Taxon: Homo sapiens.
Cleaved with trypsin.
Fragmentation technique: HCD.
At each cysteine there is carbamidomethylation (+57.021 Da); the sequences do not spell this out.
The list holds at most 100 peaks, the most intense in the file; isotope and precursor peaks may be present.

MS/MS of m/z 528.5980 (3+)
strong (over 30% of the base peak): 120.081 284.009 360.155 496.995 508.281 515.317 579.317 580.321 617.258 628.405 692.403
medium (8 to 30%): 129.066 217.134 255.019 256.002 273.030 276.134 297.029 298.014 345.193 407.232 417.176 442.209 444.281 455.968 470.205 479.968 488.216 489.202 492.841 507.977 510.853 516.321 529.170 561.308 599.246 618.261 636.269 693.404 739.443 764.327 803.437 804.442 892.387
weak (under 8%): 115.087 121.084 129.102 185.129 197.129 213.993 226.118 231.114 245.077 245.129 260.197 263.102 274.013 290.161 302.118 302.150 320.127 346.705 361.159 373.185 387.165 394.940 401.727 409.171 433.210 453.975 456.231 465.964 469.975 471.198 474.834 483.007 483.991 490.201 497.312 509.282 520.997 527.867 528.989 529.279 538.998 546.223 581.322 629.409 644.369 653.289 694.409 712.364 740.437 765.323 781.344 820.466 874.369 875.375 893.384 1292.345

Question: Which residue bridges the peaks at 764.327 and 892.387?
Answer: The separation is 128.060, consistent with glutamine (Q) at residue mass 128.059.

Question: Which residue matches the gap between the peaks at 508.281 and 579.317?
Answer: Subtraction gives 71.036, which matches the residue mass of alanine (A) (71.037).

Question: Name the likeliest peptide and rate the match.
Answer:
1. AGPFDEFQIATM(ox)LK - 99%

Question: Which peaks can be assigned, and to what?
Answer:
260.197  y2 +LK
407.232  y3 +M(ox)
508.281  y4 +T
579.317  y5 +A
290.161  y5^2+
692.403  y6 +I
346.705  y6^2+
820.466  y7 +Q
129.066  b2 +AG
226.118  b3 +P
373.185  b4 +F
488.216  b5 +D
617.258  b6 +E
764.327  b7 +F
892.387  b8 +Q
129.102  y1-H2O
444.281  y4-CH4SO
515.317  y5-CH4SO
561.308  y5-H2O
628.405  y6-CH4SO
803.437  y7-NH3
401.727  y7-H2O^2+
470.205  b5-H2O
599.246  b6-H2O
874.369  b8-H2O
345.193  a4
185.129  int. IA
217.134  int. PF-CO
245.077  int. DE
245.129  int. PF
263.102  int. FD
276.134  int. FQ
302.118  int. ATM(ox)-H2O
302.150  int. GPF
320.127  int. ATM(ox)
360.155  int. PFD
417.176  int. GPFD
433.210  int. IATM(ox)
489.202  int. PFDE
636.269  int. PFDEF
120.081  immonium F
121.084  immonium F iso1
361.159  int. PFD iso1
490.201  int. PFDE iso1
509.282  y4 iso1
516.321  y5-CH4SO iso1
580.321  y5 iso1
581.322  y5 iso2
618.261  b6 iso1
629.409  y6-CH4SO iso1
693.404  y6 iso1
694.409  y6 iso2
765.323  b7 iso1
804.442  y7-NH3 iso1
875.375  b8-H2O iso1
893.384  b8 iso1

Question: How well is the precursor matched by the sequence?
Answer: By calculation the m/z is 528.5973, which means an error of +1.3 ppm.

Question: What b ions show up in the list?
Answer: b2, b3, b4, b5, b6, b7 and b8.

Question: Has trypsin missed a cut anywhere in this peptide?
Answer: It has none.